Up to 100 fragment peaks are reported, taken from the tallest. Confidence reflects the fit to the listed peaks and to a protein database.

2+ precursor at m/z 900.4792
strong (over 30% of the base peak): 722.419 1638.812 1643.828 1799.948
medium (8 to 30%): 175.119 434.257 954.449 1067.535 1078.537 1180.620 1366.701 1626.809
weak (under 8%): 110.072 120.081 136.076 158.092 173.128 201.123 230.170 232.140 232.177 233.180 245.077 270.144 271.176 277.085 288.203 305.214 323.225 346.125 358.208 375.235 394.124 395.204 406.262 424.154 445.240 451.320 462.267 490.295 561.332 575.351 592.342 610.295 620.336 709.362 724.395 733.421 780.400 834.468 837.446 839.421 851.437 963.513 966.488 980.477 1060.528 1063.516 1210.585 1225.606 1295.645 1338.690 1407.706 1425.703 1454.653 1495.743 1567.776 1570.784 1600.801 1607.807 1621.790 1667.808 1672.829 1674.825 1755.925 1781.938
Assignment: [+304.2071]-EWLTEDFLSSLR (prob. 0.99)
PTMs: a TMTpro tag on the N-terminus; Formula: C76[13C]7H127N17[15N]2O25; Calculated monoisotopic mass: 1798.9426 Da; Precursor error: +0.7 ppm; Intensity explained: 54%; Cleavages seen: 11 of 11; Source protein: Probable D-lactate dehydrogenase, mitochondrial (LDHD, A0A9F2NR12); Order taken from the database: none
Interpreted peaks:
1799.948  prec
722.419  y6
1366.701  y11
434.257  b1
1067.535  y9
1078.537  b6
175.119  y1
1180.620  y10
733.421  b3
837.446  y7
120.081  F immonium
620.336  b2
1225.606  b7
305.214  whole tag
406.262  a1
834.468  b4
271.176  y2-NH3
963.513  b5
158.092  y1-NH3
966.488  y8
462.267  y4
346.125  internal TED
575.351  y5
1338.690  b8
592.342  a2
288.203  y2
375.235  y3
358.208  y3-NH3
445.240  y4-NH3
1407.706  b9-H2O
1060.528  b6-H2O

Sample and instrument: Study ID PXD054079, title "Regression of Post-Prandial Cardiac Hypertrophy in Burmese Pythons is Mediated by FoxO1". The sample derives from Python bivittatus. Sample conditions: material: heart ventricle tissue; mixed: pooled feeding timepoints (TMT multiplex). enzyme=trypsin. Instrument of acquisition: Q Exactive HF-X. Charge deconvolution was applied to those fragments whose charge was readable.